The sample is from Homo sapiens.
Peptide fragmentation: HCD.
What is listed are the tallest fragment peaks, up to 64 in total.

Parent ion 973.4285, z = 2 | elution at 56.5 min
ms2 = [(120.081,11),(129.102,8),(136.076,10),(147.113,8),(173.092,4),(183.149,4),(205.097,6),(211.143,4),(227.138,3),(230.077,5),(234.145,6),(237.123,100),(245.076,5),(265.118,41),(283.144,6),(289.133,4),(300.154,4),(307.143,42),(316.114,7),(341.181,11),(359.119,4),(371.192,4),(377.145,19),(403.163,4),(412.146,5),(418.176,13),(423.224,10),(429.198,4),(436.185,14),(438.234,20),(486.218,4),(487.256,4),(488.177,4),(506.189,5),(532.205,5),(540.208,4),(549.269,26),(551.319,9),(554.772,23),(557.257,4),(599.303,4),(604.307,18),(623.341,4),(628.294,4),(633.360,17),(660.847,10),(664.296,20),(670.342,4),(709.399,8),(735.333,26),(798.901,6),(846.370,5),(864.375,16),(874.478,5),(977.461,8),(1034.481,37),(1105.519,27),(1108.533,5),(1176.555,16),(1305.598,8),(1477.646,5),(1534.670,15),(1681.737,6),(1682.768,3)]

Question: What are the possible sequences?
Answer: {"TYFGGDEAAGLEADLEC[+57.0215]K": "99%"}

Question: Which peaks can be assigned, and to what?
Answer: F immonium = 120.08, y1-H2O = 129.10, Y immonium = 136.08, y1 = 147.11, internal-FG = 205.10, internal-GGD = 230.08, a2 = 237.12, internal-DE = 245.08, b2 = 265.12, y2-H2O = 289.13, internal-GLE = 300.15, y2 = 307.14, internal-DEA = 316.11, internal-GGDE = 359.12, internal-AGLE = 371.19, internal-FGGD = 377.15, internal-LEC[+57.0215] = 403.16, y3-H2O = 418.18, internal-LEAD = 429.20, y3 = 436.19, y4 = 549.27, y5 = 664.30, y6 = 735.33, y7-H2O = 846.37, y7 = 864.38, y8 = 977.46, y9 = 1034.48, y10 = 1105.52, y11 = 1176.56, y12 = 1305.60, y14 = 1477.65, y15 = 1534.67, y16 = 1681.74

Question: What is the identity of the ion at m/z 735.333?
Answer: The ion at m/z 735.333 is y6, corresponding to the last 6 residues (ADLECK), charge 1+.

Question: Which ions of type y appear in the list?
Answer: y1, y2, y3, y4, y5, y6, y7, y8, y9, y10, y11, y12, y14, y15 and y16.